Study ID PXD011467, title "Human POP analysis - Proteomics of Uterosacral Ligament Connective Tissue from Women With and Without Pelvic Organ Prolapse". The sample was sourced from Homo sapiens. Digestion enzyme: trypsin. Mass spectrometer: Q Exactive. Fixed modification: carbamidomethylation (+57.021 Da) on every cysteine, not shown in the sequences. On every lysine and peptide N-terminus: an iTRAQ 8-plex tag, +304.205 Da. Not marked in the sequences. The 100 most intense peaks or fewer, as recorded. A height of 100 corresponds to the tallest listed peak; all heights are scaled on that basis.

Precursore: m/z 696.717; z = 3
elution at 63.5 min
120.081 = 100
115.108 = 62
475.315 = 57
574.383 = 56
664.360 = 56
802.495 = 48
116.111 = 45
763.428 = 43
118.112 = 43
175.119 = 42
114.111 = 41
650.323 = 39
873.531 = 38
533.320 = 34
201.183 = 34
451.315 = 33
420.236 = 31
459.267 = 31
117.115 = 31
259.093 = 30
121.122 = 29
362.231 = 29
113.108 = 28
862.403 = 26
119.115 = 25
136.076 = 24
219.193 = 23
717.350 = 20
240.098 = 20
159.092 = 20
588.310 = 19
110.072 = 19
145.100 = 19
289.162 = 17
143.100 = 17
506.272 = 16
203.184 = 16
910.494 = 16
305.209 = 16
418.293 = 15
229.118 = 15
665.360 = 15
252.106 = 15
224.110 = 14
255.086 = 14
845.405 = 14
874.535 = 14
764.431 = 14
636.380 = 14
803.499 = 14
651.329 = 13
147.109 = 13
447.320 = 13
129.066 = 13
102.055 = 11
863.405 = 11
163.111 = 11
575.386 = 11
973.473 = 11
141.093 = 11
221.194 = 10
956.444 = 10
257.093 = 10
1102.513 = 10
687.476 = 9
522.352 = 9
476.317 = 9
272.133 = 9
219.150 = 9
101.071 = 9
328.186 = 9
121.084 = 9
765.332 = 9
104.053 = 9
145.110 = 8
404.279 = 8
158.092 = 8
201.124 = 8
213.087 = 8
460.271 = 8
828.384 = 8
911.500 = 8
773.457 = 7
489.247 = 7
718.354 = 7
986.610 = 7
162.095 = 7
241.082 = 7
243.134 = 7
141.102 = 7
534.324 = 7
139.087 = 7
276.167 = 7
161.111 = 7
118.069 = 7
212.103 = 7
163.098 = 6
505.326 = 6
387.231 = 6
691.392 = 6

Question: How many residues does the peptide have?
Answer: Length: 16 residues.

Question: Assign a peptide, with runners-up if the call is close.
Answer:
1. GIVLDALEQQEEGINR [90%]

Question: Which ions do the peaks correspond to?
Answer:
175.119 y_1
289.162 y_2
459.267 y_4
588.310 y_5
717.350 y_6
845.405 y_7
973.473 y_8
1102.513 y_9
362.231 b_1
475.315 b_2
574.383 b_3
687.476 b_4
802.495 b_5
873.531 b_6
986.610 b_7
158.092 y_1-NH3
272.133 y_2-NH3
828.384 y_7-NH3
956.444 y_8-NH3
447.320 a_2
328.186 int VLD
101.071 immonium Q
102.055 immonium E
113.108 tag reporter
114.111 tag reporter
115.108 tag reporter
116.111 tag reporter
117.115 tag reporter
118.112 tag reporter
119.115 tag reporter
121.122 tag reporter
460.271 y_4 13C
476.317 b_2 13C
575.386 b_3 13C
718.354 y_6 13C
803.499 b_5 13C
874.535 b_6 13C

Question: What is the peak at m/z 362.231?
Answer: The peak at m/z 362.231 is assigned to b_1, which represents the first residue (G), charge 1+.

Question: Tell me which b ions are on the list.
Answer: b1, b2, b3, b4, b5, b6 and b7.

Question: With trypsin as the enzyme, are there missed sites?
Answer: None were missed.

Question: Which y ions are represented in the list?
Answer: y1, y2, y4, y5, y6, y7, y8 and y9.